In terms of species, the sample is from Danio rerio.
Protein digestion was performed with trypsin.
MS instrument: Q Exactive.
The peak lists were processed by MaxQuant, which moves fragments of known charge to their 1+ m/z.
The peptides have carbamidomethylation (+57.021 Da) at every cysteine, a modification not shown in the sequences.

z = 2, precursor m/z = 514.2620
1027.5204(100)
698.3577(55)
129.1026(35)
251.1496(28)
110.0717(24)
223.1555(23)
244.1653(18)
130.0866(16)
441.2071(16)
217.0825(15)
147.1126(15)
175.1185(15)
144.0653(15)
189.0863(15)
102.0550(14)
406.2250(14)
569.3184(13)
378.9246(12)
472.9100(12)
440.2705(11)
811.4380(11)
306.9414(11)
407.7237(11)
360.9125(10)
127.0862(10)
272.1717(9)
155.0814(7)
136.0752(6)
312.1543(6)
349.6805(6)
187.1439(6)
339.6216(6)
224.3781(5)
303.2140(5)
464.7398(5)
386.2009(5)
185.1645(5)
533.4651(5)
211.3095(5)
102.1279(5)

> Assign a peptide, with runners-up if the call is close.
DTIEEHRK - high

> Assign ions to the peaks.
147.1126: y1; 303.2140: y2; 440.2705: y3; 569.3184: y4; 698.3577: y5; 349.6805: y5(2+); 811.4380: y6; 406.2250: y6(2+); 217.0825: b2; 441.2071: b7(2+); 129.1026: y1-18; 130.0866: y1-17; 312.1543: b3-18; 189.0863: a2; 1027.5204: precursor; 102.0550: imm E; 110.0717: imm H

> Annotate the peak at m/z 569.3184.
What appears at m/z 569.3184 is y4, namely the last 4 residues (EHRK), charge 1+.

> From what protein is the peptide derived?
Tryptophan--tRNA ligase, cytoplasmic (wars, Q6PBS3), residues 375 to 382 (not unique: other genes encoding it, 1).

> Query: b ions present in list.
b2 and b7.